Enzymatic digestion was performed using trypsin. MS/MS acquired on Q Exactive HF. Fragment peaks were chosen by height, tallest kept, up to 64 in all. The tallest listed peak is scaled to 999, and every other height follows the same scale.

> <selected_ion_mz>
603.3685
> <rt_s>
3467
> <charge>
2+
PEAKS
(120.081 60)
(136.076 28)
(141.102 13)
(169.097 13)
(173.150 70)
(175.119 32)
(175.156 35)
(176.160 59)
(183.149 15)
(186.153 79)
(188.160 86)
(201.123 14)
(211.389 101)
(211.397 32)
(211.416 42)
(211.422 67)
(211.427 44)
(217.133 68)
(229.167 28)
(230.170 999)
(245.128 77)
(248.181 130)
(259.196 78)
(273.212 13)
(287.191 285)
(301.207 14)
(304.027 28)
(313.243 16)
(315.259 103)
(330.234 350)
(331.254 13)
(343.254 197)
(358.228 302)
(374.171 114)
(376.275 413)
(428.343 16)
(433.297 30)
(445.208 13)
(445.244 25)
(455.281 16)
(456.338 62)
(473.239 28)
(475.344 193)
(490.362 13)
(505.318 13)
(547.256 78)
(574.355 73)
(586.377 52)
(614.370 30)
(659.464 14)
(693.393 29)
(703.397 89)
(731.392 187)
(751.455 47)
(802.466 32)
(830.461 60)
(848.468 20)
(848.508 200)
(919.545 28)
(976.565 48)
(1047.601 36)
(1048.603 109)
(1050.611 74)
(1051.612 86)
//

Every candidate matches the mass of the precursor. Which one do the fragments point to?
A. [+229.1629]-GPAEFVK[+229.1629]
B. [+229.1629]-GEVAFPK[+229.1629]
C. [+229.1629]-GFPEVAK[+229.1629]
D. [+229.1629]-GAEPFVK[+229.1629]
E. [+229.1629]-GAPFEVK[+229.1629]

Best fit: E

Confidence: 98%
Labelled peaks: 120.081 [imm F], 230.170 [cleaved tag], 259.196 [a1], 287.191 [b1], 330.234 [a2], 358.228 [b2], 374.171 [int PFE], 376.275 [y1], 445.208 [int APFE], 455.281 [b3], 473.239 [int PFEV], 475.344 [y2], 586.377 [y3-H2O], 703.397 [a5], 731.392 [b5], 751.455 [y4], 802.466 [a6], 830.461 [b6], 848.508 [y5], 919.545 [y6]